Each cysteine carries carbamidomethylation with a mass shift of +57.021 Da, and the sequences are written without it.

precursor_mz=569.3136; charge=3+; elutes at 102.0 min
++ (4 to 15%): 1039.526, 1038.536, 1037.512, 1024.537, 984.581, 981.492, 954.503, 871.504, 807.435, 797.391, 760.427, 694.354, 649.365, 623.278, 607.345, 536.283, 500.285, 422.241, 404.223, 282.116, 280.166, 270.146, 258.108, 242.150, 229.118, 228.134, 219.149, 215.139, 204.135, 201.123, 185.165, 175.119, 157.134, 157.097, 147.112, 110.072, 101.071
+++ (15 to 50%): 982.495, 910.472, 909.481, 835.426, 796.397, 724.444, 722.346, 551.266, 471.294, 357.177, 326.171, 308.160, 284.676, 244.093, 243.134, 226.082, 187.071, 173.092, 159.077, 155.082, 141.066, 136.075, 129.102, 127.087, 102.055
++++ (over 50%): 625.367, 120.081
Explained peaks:
102.055  E immonium
110.072  H immonium
120.081  F immonium
127.087  internal GP-CO
129.102  y1-H2O
147.112  y1
155.082  internal GP
157.097  internal VG
159.077  a2
187.071  b2
201.123  internal LD-CO
204.135  y2
228.134  internal GLG
229.118  internal LD
258.108  b3
284.676  y6(2+)
422.241  internal PPGLG
471.294  y5
623.278  b6
625.367  y7
694.354  a7
722.346  b7
724.444  y8
760.427  y15(2+)
807.435  a8
835.426  b8
871.504  y9
954.503  a9
982.495  b9
984.581  y10
Sequence: GEALDHVLFVGPPGLGK, probability 0.99
Mods: none; Error: -0.5 ppm; Matched intensity: 59%; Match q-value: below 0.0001; Measured neutral mass: 1704.919 Da; Order not shown by the fragments: G1-E2, L4-H6, P13-L15

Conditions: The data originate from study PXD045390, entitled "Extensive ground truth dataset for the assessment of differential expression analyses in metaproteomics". The peptides result from digestion with trypsin. The peptide ions were fragmented by HCD; the mass spectrometer was Orbitrap Exploris 480.